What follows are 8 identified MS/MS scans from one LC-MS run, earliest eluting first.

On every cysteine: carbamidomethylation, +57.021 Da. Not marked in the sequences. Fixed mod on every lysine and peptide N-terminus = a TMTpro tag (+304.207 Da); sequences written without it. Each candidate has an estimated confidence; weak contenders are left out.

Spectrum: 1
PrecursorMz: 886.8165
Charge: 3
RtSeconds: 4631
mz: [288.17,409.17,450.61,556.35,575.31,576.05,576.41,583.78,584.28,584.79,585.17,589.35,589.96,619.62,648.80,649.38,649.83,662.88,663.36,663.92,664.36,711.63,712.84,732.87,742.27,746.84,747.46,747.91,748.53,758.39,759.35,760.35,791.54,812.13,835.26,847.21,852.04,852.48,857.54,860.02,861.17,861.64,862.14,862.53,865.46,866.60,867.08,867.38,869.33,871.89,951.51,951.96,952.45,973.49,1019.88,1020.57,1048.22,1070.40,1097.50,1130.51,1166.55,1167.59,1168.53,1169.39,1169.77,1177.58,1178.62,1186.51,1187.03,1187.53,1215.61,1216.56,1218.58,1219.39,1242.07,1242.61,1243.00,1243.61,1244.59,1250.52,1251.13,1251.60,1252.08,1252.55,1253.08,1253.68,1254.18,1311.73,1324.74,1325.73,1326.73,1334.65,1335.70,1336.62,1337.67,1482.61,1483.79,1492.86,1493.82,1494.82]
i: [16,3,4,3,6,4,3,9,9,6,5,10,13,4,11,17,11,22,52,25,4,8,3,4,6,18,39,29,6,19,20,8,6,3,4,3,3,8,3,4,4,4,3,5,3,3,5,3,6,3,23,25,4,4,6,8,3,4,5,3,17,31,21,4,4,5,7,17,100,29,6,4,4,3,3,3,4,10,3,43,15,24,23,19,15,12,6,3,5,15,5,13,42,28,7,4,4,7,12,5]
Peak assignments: {"y2 +LR": 288.17, "y6": 758.39, "y10": 1166.55, "y10^2": 583.78, "y12 +PA": 1334.65, "b5^2": 589.35, "b6 +F": 1324.74, "b6^2": 663.36, "b8 +PA": 1492.86, "b12^2": 951.51, "b16^2": 1186.51, "b17^2 +L": 1242.61, "b8^2 or b15-H2O^3": 746.84}
Suggested sequence: YKGGYFPAPPVDHFADLR (confidence 90%)
Modifications: only the fixed ones | Residues whose order the peaks leave open: Y1-Y5, P7-A8, P9-D12, H13-D16

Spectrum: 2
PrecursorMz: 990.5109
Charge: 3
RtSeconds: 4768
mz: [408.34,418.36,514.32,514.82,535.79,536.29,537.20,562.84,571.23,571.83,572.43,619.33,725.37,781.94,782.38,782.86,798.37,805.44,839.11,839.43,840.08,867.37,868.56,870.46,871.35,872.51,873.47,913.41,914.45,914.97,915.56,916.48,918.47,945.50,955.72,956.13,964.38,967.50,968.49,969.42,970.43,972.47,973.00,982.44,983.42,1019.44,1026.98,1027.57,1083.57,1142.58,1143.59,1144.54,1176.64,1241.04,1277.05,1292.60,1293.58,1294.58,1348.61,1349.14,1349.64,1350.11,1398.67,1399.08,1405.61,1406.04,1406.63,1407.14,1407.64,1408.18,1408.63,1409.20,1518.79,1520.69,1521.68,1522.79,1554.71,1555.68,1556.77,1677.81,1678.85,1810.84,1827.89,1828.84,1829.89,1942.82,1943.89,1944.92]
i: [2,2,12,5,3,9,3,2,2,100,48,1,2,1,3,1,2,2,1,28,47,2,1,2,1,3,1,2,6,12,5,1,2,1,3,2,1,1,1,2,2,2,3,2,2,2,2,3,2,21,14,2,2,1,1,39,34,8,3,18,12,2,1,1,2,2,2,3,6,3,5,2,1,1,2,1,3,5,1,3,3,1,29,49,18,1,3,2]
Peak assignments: {"y7": 805.44, "y11": 1292.60, "y12 +D": 1407.64, "y16": 1827.89, "y16^2": 914.45, "b7": 1027.57, "b7^2": 514.32, "b8 +D": 1142.58, "b8^2": 571.83, "b12^2": 782.38, "b13 +D": 1677.81, "b13^2": 839.43, "b22^2": 1349.14, "b5-NH3": 798.37, "b8 iso1": 1143.59, "y11 iso1": 1293.58, "b13 iso1": 1678.85}
Suggested sequence: LSGPRPDDPPLIDPNYLGEETDVR (confidence 99%)
Modifications: only the fixed ones | Residues whose order the peaks leave open: L1-D7, P9-I12, P14-L17, G18-D22, V23-R24

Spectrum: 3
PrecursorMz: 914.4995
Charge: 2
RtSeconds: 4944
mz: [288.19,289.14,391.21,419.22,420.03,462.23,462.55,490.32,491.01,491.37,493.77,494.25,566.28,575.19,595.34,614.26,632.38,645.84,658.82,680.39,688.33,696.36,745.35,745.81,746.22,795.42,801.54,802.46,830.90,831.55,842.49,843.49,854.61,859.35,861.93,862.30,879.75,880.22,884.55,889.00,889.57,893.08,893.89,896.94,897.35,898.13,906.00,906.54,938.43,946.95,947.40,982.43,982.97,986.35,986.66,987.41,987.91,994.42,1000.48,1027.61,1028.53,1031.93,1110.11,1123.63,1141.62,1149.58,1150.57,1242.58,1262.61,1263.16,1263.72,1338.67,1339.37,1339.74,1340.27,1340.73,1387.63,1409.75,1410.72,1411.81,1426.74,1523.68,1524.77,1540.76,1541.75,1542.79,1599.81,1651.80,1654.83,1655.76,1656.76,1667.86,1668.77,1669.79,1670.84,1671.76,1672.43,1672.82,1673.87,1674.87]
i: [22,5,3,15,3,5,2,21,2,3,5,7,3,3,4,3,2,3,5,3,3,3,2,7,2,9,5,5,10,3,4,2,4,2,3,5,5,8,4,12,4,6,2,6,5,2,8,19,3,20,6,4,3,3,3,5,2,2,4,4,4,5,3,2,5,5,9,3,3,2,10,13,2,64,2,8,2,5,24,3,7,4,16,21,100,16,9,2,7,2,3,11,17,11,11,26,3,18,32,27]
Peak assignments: {"y2 +IR": 288.19, "y4 +YD": 566.28, "y6 +YL": 842.49, "y8 +NA": 1027.61, "y11 +PTL": 1338.67, "y12 +A": 1409.75, "b1 +N": 419.22, "b2 +A": 490.32, "b4 +PT": 688.33, "b5 +L": 801.54, "b7 +NA": 986.66, "b8 +Y": 1149.58, "b9 +L": 1262.61, "b11 +YD": 1540.76, "y9-NH3": 1123.63, "b11-NH3": 1523.68, "a1": 391.21, "a2": 462.23, "b1 iso1": 420.03, "y6 iso1": 843.49}
Suggested sequence: NAPTLNAYLYDIR (confidence 90%)
Modifications: only the fixed ones | Residues whose order the peaks leave open: P3-T4, N6-A7, Y10-D11, I12-R13

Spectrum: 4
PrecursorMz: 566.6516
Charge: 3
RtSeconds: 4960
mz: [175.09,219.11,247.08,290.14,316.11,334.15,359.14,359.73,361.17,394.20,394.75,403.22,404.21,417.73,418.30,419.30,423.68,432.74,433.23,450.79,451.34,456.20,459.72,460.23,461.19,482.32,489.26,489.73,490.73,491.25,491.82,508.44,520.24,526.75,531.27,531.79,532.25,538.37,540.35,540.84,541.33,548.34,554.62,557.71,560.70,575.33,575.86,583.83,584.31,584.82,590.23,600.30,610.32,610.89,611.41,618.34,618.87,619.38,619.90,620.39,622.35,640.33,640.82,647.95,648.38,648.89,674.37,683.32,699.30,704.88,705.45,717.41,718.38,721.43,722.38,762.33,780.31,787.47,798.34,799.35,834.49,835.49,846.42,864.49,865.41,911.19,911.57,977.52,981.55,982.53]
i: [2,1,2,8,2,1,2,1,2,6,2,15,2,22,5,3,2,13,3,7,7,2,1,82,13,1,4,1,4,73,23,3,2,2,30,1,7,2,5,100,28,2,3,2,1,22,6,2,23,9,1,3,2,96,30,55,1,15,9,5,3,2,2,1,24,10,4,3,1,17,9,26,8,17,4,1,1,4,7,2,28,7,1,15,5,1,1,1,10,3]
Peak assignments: {"y2 +DR": 290.14, "y3 +L": 403.22, "y4 +G": 460.23, "y5 +A": 531.27, "y6 +S": 618.34, "y7 +V": 717.41, "y8 +F": 864.49, "y8^2": 432.74, "y9 +L": 977.52, "b3 +TTD": 622.35, "b4 +V": 721.43, "b5 +L": 834.49, "b5^2": 417.73, "b6 +F": 981.55, "b6^2": 491.25, "b7^2 +V": 540.84, "b8^2 +S": 584.31, "b9^2 +A": 619.90, "b10^2 +G": 648.38, "b11^2 +L": 704.88, "y6-H2O": 600.30, "b8-H2O^2": 575.33, "b9-H2O^2": 610.89, "y3 iso1": 404.21, "y4 iso1": 461.19, "y7 iso1": 718.38, "b4 iso1": 722.38, "b5 iso1": 835.49, "y8 iso1": 865.41, "b6 iso1": 982.53}
Suggested sequence: TTDVLFVSAGLDR (confidence 99%)
Modifications: only the fixed ones | Residues whose order the peaks leave open: T1-D3, D12-R13

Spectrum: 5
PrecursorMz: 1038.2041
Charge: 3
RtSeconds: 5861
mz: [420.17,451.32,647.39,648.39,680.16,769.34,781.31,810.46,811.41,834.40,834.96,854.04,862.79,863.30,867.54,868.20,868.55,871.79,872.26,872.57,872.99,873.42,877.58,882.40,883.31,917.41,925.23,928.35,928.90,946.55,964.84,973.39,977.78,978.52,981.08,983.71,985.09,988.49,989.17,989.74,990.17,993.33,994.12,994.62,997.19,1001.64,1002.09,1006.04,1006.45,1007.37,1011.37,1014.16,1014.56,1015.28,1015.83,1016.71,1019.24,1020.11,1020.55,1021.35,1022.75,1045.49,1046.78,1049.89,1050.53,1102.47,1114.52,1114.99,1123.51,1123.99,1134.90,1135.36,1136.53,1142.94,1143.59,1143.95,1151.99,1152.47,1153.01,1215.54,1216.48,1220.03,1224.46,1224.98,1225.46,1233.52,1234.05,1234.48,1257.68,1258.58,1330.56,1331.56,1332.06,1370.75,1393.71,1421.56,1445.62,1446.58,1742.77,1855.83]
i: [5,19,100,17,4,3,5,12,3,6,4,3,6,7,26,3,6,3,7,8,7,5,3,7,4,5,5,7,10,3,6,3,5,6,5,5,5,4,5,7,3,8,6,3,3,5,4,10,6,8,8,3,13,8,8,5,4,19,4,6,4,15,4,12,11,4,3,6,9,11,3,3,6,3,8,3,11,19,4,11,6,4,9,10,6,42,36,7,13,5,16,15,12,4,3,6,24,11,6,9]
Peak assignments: {"y1 +K": 451.32, "y3 +PV": 647.39, "y4 +Y": 810.46, "y5 +G": 867.54, "y6 +F": 1014.56, "y7 +E": 1143.59, "y8 +N": 1257.68, "y9 +L": 1370.75, "y12^2 +PSL": 834.40, "y15^2 +LDD": 1006.04, "b1 +D": 420.17, "b4 +PYT": 781.31, "b5 +T": 882.40, "b6 +Y": 1045.49, "b7 +G": 1102.47, "b8 +L": 1215.54, "b9 +D": 1330.56, "b10 +D": 1445.62, "b13 +PSL": 1742.77, "b14 +L": 1855.83, "b14^2": 928.90, "b16^2 +NE": 1049.89, "b17^2 +F": 1123.99, "b18^2 +G": 1152.47, "b19^2 +Y": 1233.52, "b21^2 +PV": 1332.06, "b17-H2O^2": 1114.52, "b19-H2O^2": 1224.46, "y3 iso1": 648.39, "y4 iso1": 811.41, "b5 iso1": 883.31, "b8 iso1": 1216.48, "y8 iso1": 1258.58, "b9 iso1": 1331.56, "b10 iso1": 1446.58}
Suggested sequence: DPYTTYGLDDPSLLNEFGYPVK (confidence 99%)
Modifications: only the fixed ones | Residues whose order the peaks leave open: P2-T4, P11-L13, P20-V21

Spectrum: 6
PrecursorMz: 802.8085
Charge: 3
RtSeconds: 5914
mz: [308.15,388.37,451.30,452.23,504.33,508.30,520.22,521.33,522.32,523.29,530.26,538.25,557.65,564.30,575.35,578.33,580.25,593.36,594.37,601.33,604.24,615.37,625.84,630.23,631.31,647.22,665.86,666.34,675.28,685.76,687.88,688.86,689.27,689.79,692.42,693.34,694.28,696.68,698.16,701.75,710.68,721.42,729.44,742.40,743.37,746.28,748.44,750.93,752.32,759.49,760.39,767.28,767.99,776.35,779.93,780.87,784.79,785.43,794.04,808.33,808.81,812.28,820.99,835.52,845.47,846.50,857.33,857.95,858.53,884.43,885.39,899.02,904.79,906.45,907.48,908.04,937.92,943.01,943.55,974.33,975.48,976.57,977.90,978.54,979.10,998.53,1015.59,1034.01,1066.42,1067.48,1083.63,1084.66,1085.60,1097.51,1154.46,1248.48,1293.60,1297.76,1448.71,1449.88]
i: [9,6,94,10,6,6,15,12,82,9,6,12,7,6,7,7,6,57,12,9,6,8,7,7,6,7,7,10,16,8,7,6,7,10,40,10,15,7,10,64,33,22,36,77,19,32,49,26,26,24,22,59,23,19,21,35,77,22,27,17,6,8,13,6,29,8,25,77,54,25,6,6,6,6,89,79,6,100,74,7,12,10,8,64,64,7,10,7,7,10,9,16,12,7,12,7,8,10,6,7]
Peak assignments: {"y1 +K": 451.30, "y2 +A": 522.32, "y3 +A": 593.36, "y4 +V": 692.42, "y6 +DV": 906.45, "b3 +SLV": 604.24, "b6 +GAL": 845.47, "b8 +GL": 1015.59, "b11^2 +DQE": 694.28, "b12^2 +L": 750.93, "b13^2 +D": 808.33, "b14^2 +V": 857.95, "b15^2 +V": 907.48, "b16^2 +A": 943.01, "b17^2 +A": 978.54, "y2-H2O": 504.33, "b7-H2O": 884.43, "y1 iso1": 452.23, "y2 iso1": 523.29, "y3 iso1": 594.37, "y4 iso1": 693.34, "b6 iso1": 846.50, "b7-H2O iso1": 885.39}
Suggested sequence: SLVGALGLDQELDVVAAK (confidence 90%)
Modifications: only the fixed ones | Residues whose order the peaks leave open: S1-V3, G4-L6, G7-L8, D9-E11

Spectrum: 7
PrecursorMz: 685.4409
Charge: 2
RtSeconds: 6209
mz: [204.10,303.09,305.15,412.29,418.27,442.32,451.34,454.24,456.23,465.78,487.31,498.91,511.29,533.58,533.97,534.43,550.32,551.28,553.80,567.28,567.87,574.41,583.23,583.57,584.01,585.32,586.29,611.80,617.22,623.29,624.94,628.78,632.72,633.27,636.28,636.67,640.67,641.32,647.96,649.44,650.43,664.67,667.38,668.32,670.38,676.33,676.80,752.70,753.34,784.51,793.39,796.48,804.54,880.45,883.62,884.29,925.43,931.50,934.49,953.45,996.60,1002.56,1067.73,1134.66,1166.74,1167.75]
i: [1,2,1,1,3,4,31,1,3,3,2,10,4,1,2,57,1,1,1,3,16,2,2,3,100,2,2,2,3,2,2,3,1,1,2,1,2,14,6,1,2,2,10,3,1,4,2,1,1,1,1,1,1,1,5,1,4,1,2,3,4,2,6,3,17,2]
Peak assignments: {"b6": 883.62, "b7 +L": 996.60, "b8 +A": 1067.73, "b9 +V": 1166.74, "parent-H2O^2": 676.33, "b9 iso1": 1167.75}
Suggested sequence: GVLPLVLAVQG (confidence 90%)
Modifications: only the fixed ones | Residues whose order the peaks leave open: G1-V6, Q10-G11

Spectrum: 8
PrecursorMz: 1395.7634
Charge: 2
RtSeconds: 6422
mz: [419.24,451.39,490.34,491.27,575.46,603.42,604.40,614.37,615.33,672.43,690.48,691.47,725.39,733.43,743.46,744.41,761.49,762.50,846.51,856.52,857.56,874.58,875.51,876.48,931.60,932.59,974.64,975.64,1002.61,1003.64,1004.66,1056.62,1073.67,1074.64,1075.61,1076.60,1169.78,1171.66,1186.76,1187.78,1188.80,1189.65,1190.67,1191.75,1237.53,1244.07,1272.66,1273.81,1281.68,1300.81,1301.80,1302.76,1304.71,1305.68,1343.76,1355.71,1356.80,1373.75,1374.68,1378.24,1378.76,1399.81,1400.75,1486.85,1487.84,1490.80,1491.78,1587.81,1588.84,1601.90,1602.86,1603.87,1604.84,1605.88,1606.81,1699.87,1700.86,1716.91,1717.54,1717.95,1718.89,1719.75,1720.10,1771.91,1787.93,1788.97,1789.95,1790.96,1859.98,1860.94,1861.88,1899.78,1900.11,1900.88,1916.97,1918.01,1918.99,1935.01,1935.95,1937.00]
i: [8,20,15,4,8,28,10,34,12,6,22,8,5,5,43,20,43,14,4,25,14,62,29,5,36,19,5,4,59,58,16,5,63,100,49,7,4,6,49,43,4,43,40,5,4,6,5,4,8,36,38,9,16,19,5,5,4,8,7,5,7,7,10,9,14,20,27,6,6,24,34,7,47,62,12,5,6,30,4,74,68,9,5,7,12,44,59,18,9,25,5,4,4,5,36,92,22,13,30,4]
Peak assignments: {"y1 +K": 451.39, "y2 +Y": 614.37, "y3 +E": 743.46, "y5 +FL": 1003.64, "y6 +A": 1074.64, "y7 +D": 1189.65, "y8 +D": 1304.71, "y10 +VS": 1490.80, "y11 +N": 1604.84, "y12 +L": 1717.95, "y13 +A": 1788.97, "y14 +A": 1859.98, "y15 +G": 1916.97, "b1 +N": 419.24, "b2 +A": 490.34, "b3 +L": 603.42, "b4 +S": 690.48, "b5 +A": 761.49, "b6 +L": 874.58, "b7 +G": 931.60, "b8 +A": 1002.61, "b9 +A": 1073.67, "b10 +L": 1186.76, "b11 +N": 1300.81, "b12 +V": 1399.81, "b13 +S": 1486.85, "b14 +D": 1601.90, "b15 +D": 1716.91, "b16 +A": 1787.93, "b17 +F": 1935.01, "y3-H2O": 725.39, "y7-H2O": 1171.66, "y9-H2O": 1373.75, "y11-NH3": 1587.81, "y12-NH3": 1700.86, "y13-NH3": 1771.91, "y15-NH3": 1900.11, "b4-H2O": 672.43, "b10-NH3": 1169.78, "b17-NH3": 1918.01, "a3": 575.46, "a5": 733.43, "a6": 846.51, "a8": 974.64, "y4 or b6-H2O": 856.52, "b2 iso1": 491.27, "b3 iso1": 604.40, "y2 iso1": 615.33, "b4 iso1": 691.47, "b5 iso1": 762.50, "b6 iso1": 875.51, "b7 iso1": 932.59, "y5 iso1": 1004.66, "y6 iso1": 1075.61, "b10 iso1": 1187.78, "y7 iso1": 1190.67, "y11-NH3 iso1": 1588.84, "y12 iso1": 1718.89, "y13 iso1": 1789.95, "b17-NH3 iso1": 1918.99}
Suggested sequence: NALSALGAALNVSDDAFLEYK (confidence 99%)
Modifications: only the fixed ones | Residues whose order the peaks leave open: none

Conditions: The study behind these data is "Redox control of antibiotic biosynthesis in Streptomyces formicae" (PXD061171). Sample origin: Streptomyces formicae. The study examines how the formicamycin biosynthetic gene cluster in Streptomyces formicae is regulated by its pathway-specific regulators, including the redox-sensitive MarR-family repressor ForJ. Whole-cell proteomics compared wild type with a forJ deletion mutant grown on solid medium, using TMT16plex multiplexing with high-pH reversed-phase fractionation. Conditions of this sample: material: whole-cell biomass; medium: SFM agar; time: 5 days growth. enzyme=trypsin. Fragmentation: CID; instrument: Orbitrap Eclipse. Low-resolution MS/MS; allow 0.5 m/z on fragment masses.